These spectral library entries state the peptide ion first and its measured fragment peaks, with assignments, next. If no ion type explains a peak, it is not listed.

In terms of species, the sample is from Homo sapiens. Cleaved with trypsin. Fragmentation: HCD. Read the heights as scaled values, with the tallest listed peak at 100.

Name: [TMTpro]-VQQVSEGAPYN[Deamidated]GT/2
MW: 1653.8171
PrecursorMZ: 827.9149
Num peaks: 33
120.065 10 y1
136.075 24 immonium Y
159.076 7 y2-H2O
217.081 5 internal SE
233.128 100 internal PY-CO
257.123 3 internal QQ
261.123 50 internal PY
274.103 38 y3-H2O
292.113 16 y3
305.215 14 intact tag
336.118 7 internal YN[Deamidated]G
376.149 20 internal PYN[Deamidated]
376.289 12 a1
404.283 48 b1
433.172 15 internal PYN[Deamidated]G
437.165 11 y4-H2O
455.175 24 y4
532.342 29 b2
534.217 16 y5-H2O
552.228 61 y5
632.406 10 a3
660.399 79 b3
731.473 10 a4
742.448 4 b4-NH3
759.468 50 b4
818.502 4 a5
846.501 19 b5
947.554 4 a6
957.530 7 b6-H2O
975.543 15 b6
1032.563 45 b7
1075.608 14 a8
1103.601 30 b8
Confidence: 98%

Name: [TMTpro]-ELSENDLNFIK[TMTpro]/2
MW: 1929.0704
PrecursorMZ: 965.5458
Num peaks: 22
120.081 24 immonium F
305.216 50 intact tag
406.264 19 a1
434.259 62 b1
451.322 100 y1
519.350 8 a2
547.343 24 b2
564.405 33 y2
634.373 12 b3
711.473 20 y3
763.420 11 b4
825.515 13 y4
877.465 12 b5
938.603 18 y5
957.040 10 p-NH3++
992.487 60 b6
1105.573 18 b7
1219.609 22 b8
1338.686 6 a9
1366.684 18 b9
1479.764 7 b10
1496.815 6 y10
Confidence: 99%

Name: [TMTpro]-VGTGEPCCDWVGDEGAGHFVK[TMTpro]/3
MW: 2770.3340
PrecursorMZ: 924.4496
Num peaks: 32
110.071 54 immonium H
120.081 4 immonium F
159.092 28 immonium W
167.093 11 internal GH-CO
195.088 12 internal GH
257.140 6 internal HF-CO
285.135 7 internal HF
305.215 25 intact tag
342.156 7 internal GHF
376.289 12 a1
404.284 32 b1
417.762 11 y4++
451.321 100 y1
461.305 11 b2
510.303 4 y7++
550.389 54 y2
562.352 14 b3
619.374 11 b4
660.846 5 y10++
697.457 60 y3
710.380 53 y11++
720.421 12 a5
748.416 65 b5
834.516 9 y4
891.536 15 y5
1012.460 9 y16++
1019.593 8 y7
1148.649 4 y8
1320.698 9 y10
1321.693 13 y10 isotope
1623.702 5 b13
1937.845 5 b17
Confidence: 99%

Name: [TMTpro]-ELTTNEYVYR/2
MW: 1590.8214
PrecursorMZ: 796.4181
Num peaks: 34
112.087 6 immonium R-NH3
136.075 67 immonium Y
157.108 4 y1-H2O
158.092 15 y1-NH3
175.119 100 y1
305.216 19 intact tag
321.156 28 y2-NH3
338.181 19 y2
345.140 9 internal TNE
406.263 11 a1
407.154 7 internal NEY
434.259 41 b1
437.247 11 y3
446.185 7 internal TTNE
519.343 5 a2
547.342 21 b2
600.312 50 y4
648.389 22 b3
711.354 8 y5-H2O
729.352 10 y5
731.426 7 b4-H2O
749.438 19 b4
787.412 5 p-H2O++
826.367 14 y6-NH3
843.392 9 y6
863.477 18 b5
944.448 14 y7
964.524 7 a6
974.504 6 b6-H2O
992.521 47 b6
1045.488 18 y8
1155.587 21 b7
1158.578 43 y9
1254.650 8 b8
Confidence: 99%